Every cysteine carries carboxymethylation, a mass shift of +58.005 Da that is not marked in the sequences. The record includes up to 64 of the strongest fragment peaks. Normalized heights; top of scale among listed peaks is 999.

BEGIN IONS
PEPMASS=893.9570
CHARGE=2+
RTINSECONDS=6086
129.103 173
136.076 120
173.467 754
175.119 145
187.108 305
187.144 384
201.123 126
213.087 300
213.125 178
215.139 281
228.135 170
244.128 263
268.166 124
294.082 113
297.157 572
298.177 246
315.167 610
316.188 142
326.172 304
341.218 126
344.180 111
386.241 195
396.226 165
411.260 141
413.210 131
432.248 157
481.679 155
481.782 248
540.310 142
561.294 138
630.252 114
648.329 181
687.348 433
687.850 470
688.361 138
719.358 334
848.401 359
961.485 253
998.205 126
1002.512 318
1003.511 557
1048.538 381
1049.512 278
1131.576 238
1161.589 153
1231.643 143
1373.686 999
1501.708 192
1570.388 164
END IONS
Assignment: VSVGAPDLSLEASEGS[+27.9949]IK, probability 85%
Elemental formula: C76H127N19O30 | Matched intensity: 45% | Backbone bonds with an ion: 10 of 17 | Species: Homo sapiens
Interpreted peaks: 1373.69 -> y13; 315.17 -> int(SVGA); 687.85 -> y13++ isotope; 687.35 -> y13++; 848.40 -> y8; 719.36 -> y7; 187.11 -> b2; 326.17 -> int(PDL); 244.13 -> int(SVG); 961.49 -> y9; 1501.71 -> y15; 648.33 -> y6; 129.10 -> y1-H2O; 228.14 -> int(VGA); 396.23 -> b5-H2O; 432.25 -> y4; 1161.59 -> y11; 561.29 -> y5; 268.17 -> b3-H2O

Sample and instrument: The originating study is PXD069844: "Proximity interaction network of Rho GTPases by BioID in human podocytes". Sample from Homo sapiens. Recorded for this sample: material: immortalized podocytes, streptavidin pulldown; treatment: BioID bait Rac1; genotype: nucleotide-free mutant. Enzyme: trypsin. Acquisition was done on Orbitrap Fusion.